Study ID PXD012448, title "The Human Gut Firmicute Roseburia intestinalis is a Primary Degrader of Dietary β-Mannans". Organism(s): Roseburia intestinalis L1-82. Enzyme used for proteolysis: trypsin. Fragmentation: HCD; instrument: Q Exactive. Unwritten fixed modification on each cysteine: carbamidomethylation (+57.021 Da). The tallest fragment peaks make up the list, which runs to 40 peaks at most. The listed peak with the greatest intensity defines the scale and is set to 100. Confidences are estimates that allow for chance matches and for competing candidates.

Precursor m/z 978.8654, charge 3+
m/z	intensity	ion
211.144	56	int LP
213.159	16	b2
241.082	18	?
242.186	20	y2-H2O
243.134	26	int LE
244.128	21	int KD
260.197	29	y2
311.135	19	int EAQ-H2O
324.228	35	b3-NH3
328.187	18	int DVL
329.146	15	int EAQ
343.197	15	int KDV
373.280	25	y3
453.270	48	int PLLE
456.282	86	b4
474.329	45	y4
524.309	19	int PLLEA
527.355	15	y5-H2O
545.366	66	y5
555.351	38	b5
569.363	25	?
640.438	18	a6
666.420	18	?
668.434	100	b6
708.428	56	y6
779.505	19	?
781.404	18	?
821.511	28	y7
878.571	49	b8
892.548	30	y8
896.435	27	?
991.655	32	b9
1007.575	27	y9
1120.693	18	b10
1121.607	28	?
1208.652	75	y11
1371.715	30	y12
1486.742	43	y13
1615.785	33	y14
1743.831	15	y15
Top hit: VLKDVLPLLEAQEDYSNDALYATLLK
Certainty: 0.99
Could also be: n/a
Elemental formula: C134H216N30O43
Error: +3.6 ppm
Explained intensity: 88%
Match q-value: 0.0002
Taxon: Roseburia intestinalis
Observed mass: 2933.574 Da